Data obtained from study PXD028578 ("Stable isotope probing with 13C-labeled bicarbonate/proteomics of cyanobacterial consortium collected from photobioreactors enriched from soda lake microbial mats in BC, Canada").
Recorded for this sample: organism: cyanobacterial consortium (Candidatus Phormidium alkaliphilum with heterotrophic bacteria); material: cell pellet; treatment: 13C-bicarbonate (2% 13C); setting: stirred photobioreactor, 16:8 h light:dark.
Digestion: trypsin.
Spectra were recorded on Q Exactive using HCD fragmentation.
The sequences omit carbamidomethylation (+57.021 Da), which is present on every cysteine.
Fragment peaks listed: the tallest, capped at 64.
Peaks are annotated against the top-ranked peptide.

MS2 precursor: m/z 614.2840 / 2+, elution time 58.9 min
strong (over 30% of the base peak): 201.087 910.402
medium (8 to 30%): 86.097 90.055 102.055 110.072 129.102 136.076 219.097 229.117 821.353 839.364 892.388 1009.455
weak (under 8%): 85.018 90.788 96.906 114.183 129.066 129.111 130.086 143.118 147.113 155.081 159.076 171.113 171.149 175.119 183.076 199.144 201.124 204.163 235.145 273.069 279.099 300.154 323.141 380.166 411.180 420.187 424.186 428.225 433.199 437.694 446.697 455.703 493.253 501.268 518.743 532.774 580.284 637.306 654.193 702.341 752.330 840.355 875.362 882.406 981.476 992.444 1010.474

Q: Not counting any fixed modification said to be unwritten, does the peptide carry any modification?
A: No, none to report.

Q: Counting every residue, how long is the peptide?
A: It contains 13 residues.

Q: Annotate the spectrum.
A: 90.055 is y1, 219.097 is y2, 323.141 is b3, 380.166 is b4, 493.253 is b5, 580.284 is b6, 637.306 is b7, 752.330 is b8, 839.364 is b9, 420.187 is b9++, 910.402 is b10, 455.703 is b10++, 1009.455 is b11, 201.087 is y2-H2O, 300.154 is y3-H2O, 821.353 is b9-H2O, 411.180 is b9-H2O++, 892.388 is b10-H2O, 446.697 is b10-H2O++, 992.444 is b11-NH3, 882.406 is a10, 981.476 is a11, 143.118 is int GL-CO, 159.076 is int SA, 171.113 is int GL, 201.124 is int LS, 229.117 is int VE, 86.097 is immonium L/I, 102.055 is immonium E, 110.072 is immonium H

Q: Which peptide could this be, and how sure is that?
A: ANHGLSGDSAVEA (high)

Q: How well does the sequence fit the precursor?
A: Using the theoretical m/z of 614.2836, one obtains an error of +0.6 ppm.

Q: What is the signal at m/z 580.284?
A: Ion b6 is the peak at m/z 580.284: the first 6 residues (ANHGLS), charge 1+.